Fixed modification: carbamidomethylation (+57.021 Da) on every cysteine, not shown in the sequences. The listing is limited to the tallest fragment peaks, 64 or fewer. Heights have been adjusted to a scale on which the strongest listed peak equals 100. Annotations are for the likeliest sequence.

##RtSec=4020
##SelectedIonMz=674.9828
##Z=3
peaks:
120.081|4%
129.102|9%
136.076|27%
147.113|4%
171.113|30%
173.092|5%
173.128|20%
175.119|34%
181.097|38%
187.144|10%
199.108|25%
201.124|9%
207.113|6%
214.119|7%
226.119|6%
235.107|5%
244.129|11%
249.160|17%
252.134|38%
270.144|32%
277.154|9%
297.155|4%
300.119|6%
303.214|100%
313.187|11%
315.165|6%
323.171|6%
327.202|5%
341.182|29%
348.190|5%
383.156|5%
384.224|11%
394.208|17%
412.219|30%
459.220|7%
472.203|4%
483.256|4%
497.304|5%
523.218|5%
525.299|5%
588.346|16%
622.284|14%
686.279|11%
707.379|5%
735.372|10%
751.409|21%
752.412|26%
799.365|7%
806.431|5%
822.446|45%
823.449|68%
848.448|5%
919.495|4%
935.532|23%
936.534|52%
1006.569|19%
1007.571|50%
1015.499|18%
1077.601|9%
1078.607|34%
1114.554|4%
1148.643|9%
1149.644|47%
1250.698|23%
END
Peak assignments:
- 147.113: y1
- 523.218: y4
- 686.279: y5
- 799.365: y6
- 277.154: b2
- 348.190: b3
- 129.102: y1-H2O
- 459.220: y4-CH4SO
- 848.448: y7-CH4SO
- 622.284: b5-H2O
- 249.160: a2
- 136.076: imm Y
Peptide: LYAYEPSDTALLYDNM(ox)K
Chance of being right: 0.90
Competing matches: nothing close
Mods: oxidation on M16 | Theoretical neutral mass: 2021.9292 Da | Precursor error: -1.3 ppm | Matched intensity: 11% | From protein: Anterior gradient protein 2 homolog (Agr2, O88312) | Protein's organism: Mus musculus | Neutral mass: 2021.927 Da | Stretches of unproven order: L1-Y2, Y4-L11, D14-M16

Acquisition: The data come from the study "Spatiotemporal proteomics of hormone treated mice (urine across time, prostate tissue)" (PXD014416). Organism(s): Mus musculus. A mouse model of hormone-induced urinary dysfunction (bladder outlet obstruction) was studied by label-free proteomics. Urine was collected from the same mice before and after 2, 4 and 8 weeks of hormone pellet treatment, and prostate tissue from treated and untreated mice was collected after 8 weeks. Digestion enzyme: trypsin. Instrument and fragmentation method: Q Exactive, HCD.